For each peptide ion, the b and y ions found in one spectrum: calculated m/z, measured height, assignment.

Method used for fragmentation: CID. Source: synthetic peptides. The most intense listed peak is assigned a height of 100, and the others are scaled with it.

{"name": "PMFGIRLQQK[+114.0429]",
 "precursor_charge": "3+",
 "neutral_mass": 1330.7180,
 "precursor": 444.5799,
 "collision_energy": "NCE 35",
 "mz": [229.101, 261.156, 351.691, 376.169, 389.214, 393.733, 408.233, 433.190, 450.275, 472.263, 478.785, 517.273, 536.292, 546.274, 552.320, 617.840, 630.357, 702.376, 786.458, 943.518],
 "rel": [16, 23, 5, 4, 6, 4, 4, 11, 2, 15, 11, 1, 42, 5, 100, 12, 2, 2, 1, 1],
 "assignment": ["b2", "y1", "b6^2", "b3", "y2", "y5^2", "b7^2", "b4", "y6^2", "b8^2", "y7^2", "y3", "b9^2", "b5", "y8^2", "y9^2", "y4", "b6", "y5", "b8"]}

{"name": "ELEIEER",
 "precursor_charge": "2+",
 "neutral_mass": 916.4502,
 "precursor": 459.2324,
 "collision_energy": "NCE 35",
 "mz": [175.119, 243.134, 304.162, 338.169, 372.177, 394.711, 433.204, 485.261, 546.288, 614.303, 675.331, 743.346, 788.415],
 "rel": [19, 8, 26, 9, 11, 6, 100, 2, 37, 4, 17, 3, 3],
 "assignment": ["y1", "b2", "y2", "y5^2", "b3", "y6^2", "y3", "b4", "y4", "b5", "y5", "b6", "y6"]}

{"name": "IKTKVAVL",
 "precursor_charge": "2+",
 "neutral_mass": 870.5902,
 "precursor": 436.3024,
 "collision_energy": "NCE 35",
 "mz": [132.102, 231.170, 242.186, 343.234, 370.755, 379.760, 401.276, 471.329, 529.371, 570.397, 630.419, 641.434, 740.503, 758.513],
 "rel": [3, 6, 27, 3, 52, 34, 2, 2, 5, 5, 100, 8, 21, 5],
 "assignment": ["y1", "y2", "b2", "b3", "b7^2", "y7^2", "y4", "b4", "y5", "b5", "y6", "b6", "b7", "y7"]}